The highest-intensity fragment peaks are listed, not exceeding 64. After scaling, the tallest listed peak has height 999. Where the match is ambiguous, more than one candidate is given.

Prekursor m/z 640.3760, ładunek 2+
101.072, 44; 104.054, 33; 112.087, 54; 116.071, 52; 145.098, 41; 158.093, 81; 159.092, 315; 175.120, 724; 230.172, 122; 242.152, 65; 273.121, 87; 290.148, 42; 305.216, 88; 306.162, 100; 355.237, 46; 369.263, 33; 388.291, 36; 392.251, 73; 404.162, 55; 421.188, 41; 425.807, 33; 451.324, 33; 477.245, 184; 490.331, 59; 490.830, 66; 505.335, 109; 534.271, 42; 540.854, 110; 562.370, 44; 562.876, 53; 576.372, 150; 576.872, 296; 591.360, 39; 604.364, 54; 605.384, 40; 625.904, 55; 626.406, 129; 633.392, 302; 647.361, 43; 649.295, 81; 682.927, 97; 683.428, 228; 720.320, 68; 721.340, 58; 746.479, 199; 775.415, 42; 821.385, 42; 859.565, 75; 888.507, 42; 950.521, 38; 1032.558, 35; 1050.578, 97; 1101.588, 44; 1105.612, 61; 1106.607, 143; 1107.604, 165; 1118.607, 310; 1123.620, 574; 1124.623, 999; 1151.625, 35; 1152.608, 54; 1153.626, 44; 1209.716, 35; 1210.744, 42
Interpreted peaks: 175.12 y1 +R, 290.15 y2 +D, 421.19 y3 +M, 534.27 y4 +L, 647.36 y5 +L, 775.42 y6 +Q, 888.51 y7 +L, 392.25 b1 +(tmtpro)-S, 505.34 b2 +L, 633.39 b3 +Q, 746.48 b4 +L, 859.57 b5 +L, 158.09 y1-17, 273.12 y2-17, 404.16 y3-17, 355.24 LQL internal, 101.07 immonium Q, 104.05 immonium M, 112.09 immonium R-17, 305.22 intact tag
Candidate: (tmtpro)-SLQLLMDR
Est. probability: 0.99
Modified residues: a TMTpro tag on the N-terminus
Formula: C49[13C]7H99N13[15N]2O16S
Explained intensity: 29%
Bonds covered: 7 of 7
Protein match: Eukaryotic translation initiation factor 3 subunit H (Eif3h, Q91WK2)
Protein positions: 242-249

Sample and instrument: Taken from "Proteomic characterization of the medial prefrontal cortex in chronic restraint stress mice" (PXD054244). Material from Mus musculus was analysed. The peptides result from digestion with trypsin. The mass spectrometer used for acquisition was Orbitrap Fusion Lumos.